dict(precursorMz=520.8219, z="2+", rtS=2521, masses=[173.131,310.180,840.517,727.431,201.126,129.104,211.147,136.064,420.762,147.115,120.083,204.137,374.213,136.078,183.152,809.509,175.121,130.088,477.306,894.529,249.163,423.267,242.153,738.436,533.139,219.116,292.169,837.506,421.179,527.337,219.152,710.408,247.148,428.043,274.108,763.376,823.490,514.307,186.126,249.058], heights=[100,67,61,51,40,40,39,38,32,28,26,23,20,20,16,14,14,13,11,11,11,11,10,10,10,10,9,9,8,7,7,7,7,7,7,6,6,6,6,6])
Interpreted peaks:
147.115 y1 +K
204.137 y2 +G
514.307 y5 +PNV
727.431 y7 +GR
840.517 y8 +I
420.762 y8^2
477.306 y9^2 +L
201.126 b2 +SL
527.337 b5 +IGR
738.436 b7 +PN
837.506 b8 +V
894.529 b9 +G
129.104 y1-H2O
130.088 y1-NH3
186.126 y2-H2O
710.408 y7-NH3
823.490 y8-NH3
173.131 a2
809.509 a8
Rank 1: SLIGRPNVGK
Assignment confidence: 0.80
Could also be: SIIGRPNVGK, 0.15
These differ only by I and L, which have the same mass.
Observed mass: 1039.629 Da

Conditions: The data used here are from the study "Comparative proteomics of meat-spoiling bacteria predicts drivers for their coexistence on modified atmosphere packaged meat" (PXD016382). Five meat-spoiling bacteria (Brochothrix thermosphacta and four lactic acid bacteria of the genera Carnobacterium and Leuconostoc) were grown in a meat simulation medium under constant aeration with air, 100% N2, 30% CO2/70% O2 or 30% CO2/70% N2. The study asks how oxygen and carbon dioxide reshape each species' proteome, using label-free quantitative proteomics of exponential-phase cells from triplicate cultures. The sample: material: bacterial cells; medium: meat simulation medium; time: exponential growth phase. Cleaved with trypsin. Fragmentation by HCD; spectra measured on Q Exactive HF-X.